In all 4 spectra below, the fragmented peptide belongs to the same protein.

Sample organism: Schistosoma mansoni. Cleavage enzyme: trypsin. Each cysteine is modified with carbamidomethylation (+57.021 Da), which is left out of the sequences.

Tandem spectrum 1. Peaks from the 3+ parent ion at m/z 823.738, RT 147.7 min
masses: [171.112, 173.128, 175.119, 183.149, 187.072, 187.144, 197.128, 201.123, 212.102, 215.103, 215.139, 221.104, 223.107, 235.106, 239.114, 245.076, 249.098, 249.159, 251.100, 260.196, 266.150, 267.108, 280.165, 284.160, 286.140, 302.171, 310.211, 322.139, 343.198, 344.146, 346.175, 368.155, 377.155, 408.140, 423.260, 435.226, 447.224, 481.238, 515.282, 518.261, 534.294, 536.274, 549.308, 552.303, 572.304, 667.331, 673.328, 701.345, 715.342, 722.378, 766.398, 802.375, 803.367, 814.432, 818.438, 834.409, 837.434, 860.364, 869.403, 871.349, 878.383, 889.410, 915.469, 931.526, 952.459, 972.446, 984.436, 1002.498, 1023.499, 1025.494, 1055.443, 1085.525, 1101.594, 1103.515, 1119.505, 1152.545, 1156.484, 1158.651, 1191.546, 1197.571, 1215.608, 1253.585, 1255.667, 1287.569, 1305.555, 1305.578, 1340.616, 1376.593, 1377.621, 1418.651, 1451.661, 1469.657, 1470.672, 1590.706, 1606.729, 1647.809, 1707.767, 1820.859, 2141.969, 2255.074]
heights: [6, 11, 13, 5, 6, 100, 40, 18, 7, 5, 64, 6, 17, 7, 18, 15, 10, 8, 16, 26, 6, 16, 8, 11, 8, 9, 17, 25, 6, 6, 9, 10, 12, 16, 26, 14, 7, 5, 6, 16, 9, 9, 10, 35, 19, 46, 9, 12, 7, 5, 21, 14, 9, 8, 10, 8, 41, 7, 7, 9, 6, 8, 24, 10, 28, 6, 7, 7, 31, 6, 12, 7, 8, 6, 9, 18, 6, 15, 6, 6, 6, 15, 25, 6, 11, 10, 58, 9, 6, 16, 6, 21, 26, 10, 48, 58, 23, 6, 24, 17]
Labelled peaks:
171.112: int AV
173.128: int IS-CO
187.072: int AD
187.144: a2
197.128: b2-H2O
201.123: int IS
215.103: int VD
215.139: b2
221.104: int TH-H2O
223.107: int SY-CO
235.106: int YA
239.114: int TH
245.076: int DE
249.098: int HE-H2O
251.100: int SY
260.196: y2
267.108: int HE
284.160: int TIS-H2O
286.140: int DAV
302.171: int TIS
310.211: b3-H2O
322.139: int SYA
344.146: int VDE
368.155: int THE
408.140: int DEY
423.260: y3
435.226: int ISYA
481.238: int ITHE
534.294: y4-H2O
552.303: y4
667.331: y5
766.398: y6
837.434: y7
952.459: y8
1023.499: y9
1152.545: y10
1253.585: y11
1340.616: y12
1451.661: y13-H2O
1469.657: y13
1470.672: y13 iso1
1606.729: y14
1707.767: y15
1820.859: y16
2141.969: y19
2255.074: y20
Ranking: {"ITISYAITHESTEADAVDEYLK": "near certain"}

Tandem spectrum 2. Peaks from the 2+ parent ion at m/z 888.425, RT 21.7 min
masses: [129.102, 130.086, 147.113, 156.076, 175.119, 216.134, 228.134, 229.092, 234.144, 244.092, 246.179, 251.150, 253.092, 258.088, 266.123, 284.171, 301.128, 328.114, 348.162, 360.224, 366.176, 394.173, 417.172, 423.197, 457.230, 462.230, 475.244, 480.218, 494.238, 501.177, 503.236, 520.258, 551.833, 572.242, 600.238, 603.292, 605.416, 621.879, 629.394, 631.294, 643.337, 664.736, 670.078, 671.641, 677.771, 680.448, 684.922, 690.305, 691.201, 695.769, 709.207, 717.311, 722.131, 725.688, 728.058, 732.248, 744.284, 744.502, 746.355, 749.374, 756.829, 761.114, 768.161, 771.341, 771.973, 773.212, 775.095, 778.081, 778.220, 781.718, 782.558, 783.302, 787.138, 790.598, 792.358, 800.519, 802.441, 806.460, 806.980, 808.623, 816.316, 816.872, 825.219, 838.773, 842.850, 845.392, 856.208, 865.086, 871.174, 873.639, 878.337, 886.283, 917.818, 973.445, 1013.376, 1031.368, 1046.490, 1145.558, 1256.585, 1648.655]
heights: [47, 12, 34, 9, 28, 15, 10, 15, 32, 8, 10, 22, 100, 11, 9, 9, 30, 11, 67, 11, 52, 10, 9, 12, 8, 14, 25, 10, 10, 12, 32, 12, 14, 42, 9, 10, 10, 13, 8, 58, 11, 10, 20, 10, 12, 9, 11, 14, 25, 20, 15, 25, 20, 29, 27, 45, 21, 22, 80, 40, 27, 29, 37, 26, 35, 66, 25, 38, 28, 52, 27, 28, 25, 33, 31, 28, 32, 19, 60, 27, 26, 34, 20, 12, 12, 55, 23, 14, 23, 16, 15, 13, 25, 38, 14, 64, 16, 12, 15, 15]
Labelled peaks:
129.102: y1-H2O
130.086: y1-NH3
147.113: y1
216.134: y2-H2O
234.144: y2
253.092: b2
348.162: b3-H2O
366.176: b3
423.197: b7^2
457.230: y8-H2O^2
462.230: y4
475.244: a4
480.218: int HQVD
494.238: int DLHQ
503.236: b4
631.294: b5
845.392: b7
973.445: b8
1046.490: y9
1145.558: y10
1256.585: y11-NH3
Ranking: {"HDLHQVDQINNNNSK": "near certain"}

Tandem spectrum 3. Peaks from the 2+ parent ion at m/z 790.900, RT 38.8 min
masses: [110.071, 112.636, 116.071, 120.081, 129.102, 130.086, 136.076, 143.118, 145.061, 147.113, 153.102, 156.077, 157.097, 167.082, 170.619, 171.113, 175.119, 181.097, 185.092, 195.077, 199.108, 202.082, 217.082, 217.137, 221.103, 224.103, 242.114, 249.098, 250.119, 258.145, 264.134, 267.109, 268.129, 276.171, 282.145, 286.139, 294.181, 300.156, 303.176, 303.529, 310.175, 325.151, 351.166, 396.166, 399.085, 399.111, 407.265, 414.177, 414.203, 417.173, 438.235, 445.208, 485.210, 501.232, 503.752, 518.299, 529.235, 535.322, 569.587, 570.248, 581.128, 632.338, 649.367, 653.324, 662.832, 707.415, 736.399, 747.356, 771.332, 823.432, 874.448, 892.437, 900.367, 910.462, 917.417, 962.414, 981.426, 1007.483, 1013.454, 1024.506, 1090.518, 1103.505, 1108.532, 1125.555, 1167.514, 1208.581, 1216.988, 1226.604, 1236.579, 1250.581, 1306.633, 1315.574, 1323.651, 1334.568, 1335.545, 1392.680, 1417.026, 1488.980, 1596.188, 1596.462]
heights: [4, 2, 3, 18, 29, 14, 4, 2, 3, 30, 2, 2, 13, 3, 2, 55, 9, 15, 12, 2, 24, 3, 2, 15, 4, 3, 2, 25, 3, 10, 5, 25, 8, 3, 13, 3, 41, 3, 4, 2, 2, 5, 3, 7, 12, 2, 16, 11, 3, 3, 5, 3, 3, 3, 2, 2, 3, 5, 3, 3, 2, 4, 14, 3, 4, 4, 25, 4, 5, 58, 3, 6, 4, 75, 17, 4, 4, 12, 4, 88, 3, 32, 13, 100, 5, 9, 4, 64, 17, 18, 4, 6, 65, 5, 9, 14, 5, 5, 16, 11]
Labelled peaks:
120.081: immonium F
129.102: y1-H2O
130.086: y1-NH3
143.118: a2
145.061: int GS
147.113: y1
153.102: b2-H2O
157.097: int SP-CO
167.082: int SP-H2O
171.113: b2
181.097: int PT-H2O
185.092: int SP
199.108: int PT
202.082: int NS
224.103: int GSP-H2O
242.114: int GSP
258.145: b3
268.129: int SPT-H2O
276.171: y2-H2O
282.145: int PTT-H2O
286.139: int SPT
294.181: y2
300.156: int PTT
407.265: y3
417.173: int SSNQ
438.235: b5-H2O
501.232: int PTTNS
503.752: y9-H2O^2
518.299: y4-NH3
535.322: y4
632.338: y5-NH3
649.367: y5
653.324: b7-H2O
736.399: y6
823.432: y7
910.462: y8
1007.483: y9-NH3
1024.506: y9
1108.532: y10-NH3
1125.555: y10
1208.581: y11-H2O
1226.604: y11
1306.633: y12-NH3
1323.651: y12
1392.680: y13-H2O
Ranking: {"LGSPTTNSSSNQLFK": "near certain"}

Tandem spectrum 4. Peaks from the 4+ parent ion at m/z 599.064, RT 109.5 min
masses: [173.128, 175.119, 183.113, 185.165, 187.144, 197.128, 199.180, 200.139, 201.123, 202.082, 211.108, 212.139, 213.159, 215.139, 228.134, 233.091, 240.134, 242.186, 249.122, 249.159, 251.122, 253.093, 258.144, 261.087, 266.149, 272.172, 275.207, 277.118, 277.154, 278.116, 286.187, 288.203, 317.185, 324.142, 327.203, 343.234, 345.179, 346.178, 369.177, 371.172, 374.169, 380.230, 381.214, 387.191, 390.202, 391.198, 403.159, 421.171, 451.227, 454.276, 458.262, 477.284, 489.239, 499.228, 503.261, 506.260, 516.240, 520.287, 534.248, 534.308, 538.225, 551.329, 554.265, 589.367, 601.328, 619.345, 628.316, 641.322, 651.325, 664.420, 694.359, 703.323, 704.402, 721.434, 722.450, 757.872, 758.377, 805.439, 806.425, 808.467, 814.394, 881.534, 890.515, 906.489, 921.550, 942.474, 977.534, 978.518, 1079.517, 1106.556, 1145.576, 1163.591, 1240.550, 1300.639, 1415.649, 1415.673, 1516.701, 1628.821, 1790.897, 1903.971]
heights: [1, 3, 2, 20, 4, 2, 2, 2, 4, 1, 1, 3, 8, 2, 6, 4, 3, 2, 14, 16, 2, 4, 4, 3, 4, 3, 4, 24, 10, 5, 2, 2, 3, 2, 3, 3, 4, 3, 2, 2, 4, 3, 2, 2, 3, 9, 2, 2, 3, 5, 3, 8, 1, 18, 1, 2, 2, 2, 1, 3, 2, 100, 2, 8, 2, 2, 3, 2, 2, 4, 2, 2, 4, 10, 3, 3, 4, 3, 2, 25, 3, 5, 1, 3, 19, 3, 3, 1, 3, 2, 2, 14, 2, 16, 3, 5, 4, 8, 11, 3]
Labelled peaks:
185.165: a2
197.128: y5^3
213.159: b2
275.207: y2
327.203: b3
391.198: int LNY
589.367: y5
704.402: y6
757.872: y14^2
758.377: y14^2 iso1
805.439: y7
906.489: y8
977.534: y9
1106.556: y10
1145.576: y11-H2O
1163.591: y11
1300.639: y12
1415.673: y13
1790.897: y16
1903.971: y17
Ranking: {"VLNYLYIVDHGEATTDSNLKK": "near certain"}

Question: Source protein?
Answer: Rab GTPase domain-containing protein (A0A3Q0KDD7).

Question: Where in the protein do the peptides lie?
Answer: VLNYLYIVDHGEATTDSNLKK (8-28), LGSPTTNSSSNQLFK (193-207), HDLHQVDQINNNNSK (273-287), ITISYAITHESTEADAVDEYLK (345-366).

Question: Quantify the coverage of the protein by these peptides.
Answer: Coverage 18% (73/396 residues).